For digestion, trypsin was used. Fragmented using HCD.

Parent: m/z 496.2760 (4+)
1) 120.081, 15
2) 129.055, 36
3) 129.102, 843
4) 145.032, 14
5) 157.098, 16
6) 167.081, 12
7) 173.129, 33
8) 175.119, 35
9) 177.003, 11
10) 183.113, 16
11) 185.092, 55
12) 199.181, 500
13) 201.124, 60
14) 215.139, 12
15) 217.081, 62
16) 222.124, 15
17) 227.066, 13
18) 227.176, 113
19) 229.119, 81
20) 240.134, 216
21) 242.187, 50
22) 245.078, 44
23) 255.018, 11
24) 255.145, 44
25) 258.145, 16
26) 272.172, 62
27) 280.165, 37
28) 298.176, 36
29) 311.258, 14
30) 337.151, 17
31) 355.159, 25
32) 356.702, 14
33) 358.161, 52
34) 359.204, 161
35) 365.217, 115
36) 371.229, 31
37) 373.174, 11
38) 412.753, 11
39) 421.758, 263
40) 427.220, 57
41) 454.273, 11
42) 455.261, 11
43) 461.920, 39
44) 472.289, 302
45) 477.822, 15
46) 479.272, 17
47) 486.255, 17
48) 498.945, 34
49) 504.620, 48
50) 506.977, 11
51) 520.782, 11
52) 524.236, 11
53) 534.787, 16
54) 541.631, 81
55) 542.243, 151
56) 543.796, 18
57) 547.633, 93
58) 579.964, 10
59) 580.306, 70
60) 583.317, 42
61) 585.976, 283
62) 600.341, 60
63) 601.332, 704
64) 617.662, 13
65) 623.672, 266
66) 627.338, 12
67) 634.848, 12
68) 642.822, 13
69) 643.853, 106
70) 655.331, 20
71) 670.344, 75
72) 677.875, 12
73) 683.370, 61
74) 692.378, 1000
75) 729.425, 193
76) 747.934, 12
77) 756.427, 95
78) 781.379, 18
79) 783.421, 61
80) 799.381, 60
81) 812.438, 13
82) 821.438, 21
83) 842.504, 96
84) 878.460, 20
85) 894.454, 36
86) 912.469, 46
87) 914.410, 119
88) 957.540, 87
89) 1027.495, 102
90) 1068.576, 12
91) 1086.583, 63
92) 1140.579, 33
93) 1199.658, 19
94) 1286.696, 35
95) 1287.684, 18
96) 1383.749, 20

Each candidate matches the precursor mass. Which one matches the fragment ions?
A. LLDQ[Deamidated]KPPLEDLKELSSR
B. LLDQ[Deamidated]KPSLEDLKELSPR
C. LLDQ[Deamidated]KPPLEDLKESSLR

Choose B, LLDQ[Deamidated]KPSLEDLKELSPR. Matched b and y ions per candidate: 13 for A, 30 for B and 13 for C.

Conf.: 0.99
Peaks accounted for:
- int PS-CO, 157.098
- int PS-H2O, 167.081
- int SL-CO, 173.129
- y1, 175.119
- int SL-H2O, 183.113
- int PS, 185.092
- a2, 199.181
- int SL, 201.124
- int DQ[Deamidated]-CO, 217.081
- b2, 227.176
- int LD, 229.119
- int LK, 242.187
- int DQ[Deamidated], 245.078
- y2-NH3, 255.145
- int Q[Deamidated]K, 258.145
- y2, 272.172
- int PSL-H2O, 280.165
- int PSL, 298.176
- y6-NH3 2+, 356.702
- int LDQ[Deamidated], 358.161
- y3, 359.204
- y6 2+, 365.217
- int LKE, 371.229
- int DQ[Deamidated]K, 373.174
- y7-H2O 2+, 412.753
- y7 2+, 421.758
- int PSLE, 427.220
- y4-H2O, 454.273
- y4-NH3, 455.261
- y12 3+, 461.920
- y4, 472.289
- y8 2+, 479.272
- int LDQ[Deamidated]K, 486.255
- y13 3+, 504.620
- y9-H2O 2+, 534.787
- int PSLED, 542.243
- y9 2+, 543.796
- y14 3+, 547.633
- y5-H2O, 583.317
- y15 3+, 585.976
- y10 2+, 600.341
- y5, 601.332
- y16 3+, 623.672
- b11 2+, 627.338
- y11-H2O 2+, 634.848
- y11 2+, 643.853
- int PSLEDL, 655.331
- y12-H2O 2+, 683.370
- y12 2+, 692.378
- y6, 729.425
- y13 2+, 756.427
- b7, 783.421
- y7, 842.504
- y15 2+, 878.460
- y8, 957.540
- y9-H2O, 1068.576
- y9, 1086.583
- b10, 1140.579
- y10, 1199.658
- y11, 1286.696
- y12, 1383.749